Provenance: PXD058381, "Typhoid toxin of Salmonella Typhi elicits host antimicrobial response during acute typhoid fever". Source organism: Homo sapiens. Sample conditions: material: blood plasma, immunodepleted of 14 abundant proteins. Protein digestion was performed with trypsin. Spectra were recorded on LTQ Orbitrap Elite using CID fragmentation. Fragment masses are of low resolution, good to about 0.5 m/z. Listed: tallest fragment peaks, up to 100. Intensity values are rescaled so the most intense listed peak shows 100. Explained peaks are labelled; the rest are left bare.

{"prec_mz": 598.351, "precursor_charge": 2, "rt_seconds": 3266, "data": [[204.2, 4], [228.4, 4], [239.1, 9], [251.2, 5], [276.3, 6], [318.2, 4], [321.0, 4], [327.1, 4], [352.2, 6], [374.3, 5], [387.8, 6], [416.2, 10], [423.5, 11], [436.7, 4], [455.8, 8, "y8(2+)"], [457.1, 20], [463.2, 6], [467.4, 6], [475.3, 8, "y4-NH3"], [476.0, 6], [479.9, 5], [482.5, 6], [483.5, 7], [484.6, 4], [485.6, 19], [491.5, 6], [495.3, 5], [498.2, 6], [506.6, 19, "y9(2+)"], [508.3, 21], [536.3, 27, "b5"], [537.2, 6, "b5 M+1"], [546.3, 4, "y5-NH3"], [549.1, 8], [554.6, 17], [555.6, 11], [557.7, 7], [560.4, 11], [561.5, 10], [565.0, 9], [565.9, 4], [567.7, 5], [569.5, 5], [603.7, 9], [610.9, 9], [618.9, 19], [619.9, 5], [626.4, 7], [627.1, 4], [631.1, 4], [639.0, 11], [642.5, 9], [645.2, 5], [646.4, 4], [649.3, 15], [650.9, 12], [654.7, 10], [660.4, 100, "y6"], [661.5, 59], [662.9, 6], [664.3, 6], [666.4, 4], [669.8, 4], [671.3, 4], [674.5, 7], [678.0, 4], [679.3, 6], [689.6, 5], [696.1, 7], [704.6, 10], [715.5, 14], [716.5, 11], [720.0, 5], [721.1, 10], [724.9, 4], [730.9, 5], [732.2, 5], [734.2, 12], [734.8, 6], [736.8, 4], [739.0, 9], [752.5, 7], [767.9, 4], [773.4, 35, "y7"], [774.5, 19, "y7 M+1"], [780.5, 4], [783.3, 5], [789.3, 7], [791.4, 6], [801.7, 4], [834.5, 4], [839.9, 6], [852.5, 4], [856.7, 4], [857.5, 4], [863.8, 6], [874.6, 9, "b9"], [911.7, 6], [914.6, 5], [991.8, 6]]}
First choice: AITHLPAGIFR
Assignment confidence: 0.99
Intensity explained: 25%
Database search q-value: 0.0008
Protein: Carboxypeptidase N subunit 2 (CPN2, P22792)
Location: 324-334
Observed mass: 1194.687 Da
Peptide ends: one end was not made by the enzyme
Order taken from the database: A1-I2, P6-I9, F10-R11